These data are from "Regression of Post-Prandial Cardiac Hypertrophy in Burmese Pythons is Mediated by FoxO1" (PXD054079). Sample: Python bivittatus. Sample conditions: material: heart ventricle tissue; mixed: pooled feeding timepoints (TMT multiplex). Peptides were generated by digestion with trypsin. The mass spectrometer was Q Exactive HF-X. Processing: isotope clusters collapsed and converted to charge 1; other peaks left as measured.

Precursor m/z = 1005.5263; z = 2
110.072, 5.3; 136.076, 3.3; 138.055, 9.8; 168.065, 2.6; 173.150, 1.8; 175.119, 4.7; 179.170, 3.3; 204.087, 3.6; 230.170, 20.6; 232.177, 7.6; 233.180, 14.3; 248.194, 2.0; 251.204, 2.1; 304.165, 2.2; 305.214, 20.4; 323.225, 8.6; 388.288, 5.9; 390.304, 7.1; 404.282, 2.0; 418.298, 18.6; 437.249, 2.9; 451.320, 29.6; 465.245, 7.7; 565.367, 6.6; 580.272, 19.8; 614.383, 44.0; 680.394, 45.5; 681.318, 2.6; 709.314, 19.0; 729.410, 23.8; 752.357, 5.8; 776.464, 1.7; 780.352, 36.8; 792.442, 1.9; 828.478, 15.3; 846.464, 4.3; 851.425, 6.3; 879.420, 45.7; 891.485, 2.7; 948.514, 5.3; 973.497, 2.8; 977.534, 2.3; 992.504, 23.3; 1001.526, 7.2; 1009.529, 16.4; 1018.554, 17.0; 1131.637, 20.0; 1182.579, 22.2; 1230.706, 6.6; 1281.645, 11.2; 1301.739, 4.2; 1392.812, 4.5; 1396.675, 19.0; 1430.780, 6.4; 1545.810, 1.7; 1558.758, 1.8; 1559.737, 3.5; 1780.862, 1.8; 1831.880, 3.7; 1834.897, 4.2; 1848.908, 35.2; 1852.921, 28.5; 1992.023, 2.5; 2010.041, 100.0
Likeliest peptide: [TMTpro]-C[Carbamidomethyl]DEAVLW[Trp->Kynurenin]VDYK[TMTpro] (90%)
Elemental formula: C78[13C]14H142N16[15N]4O27S; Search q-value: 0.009; Neutral mass: 2009.038 Da
Identified fragments: 136.076 is Y immonium, 304.165 is int. LW[Trp->Kynurenin], 305.214 is cleaved tag, 437.249 is a1, 451.320 is y1, 465.245 is b1, 580.272 is b2, 614.383 is y2, 681.318 is a3, 709.314 is b3, 729.410 is y3, 752.357 is a4, 780.352 is b4, 828.478 is y4, 851.425 is a5, 879.420 is b5, 992.504 is b6, 1001.526 is y5-NH3, 1018.554 is y5, 1131.637 is y6, 1182.579 is b7, 1230.706 is y7, 1281.645 is b8, 1301.739 is y8, 1396.675 is b9, 1430.780 is y9, 1545.810 is y10, 1559.737 is b10, 2010.041 is prec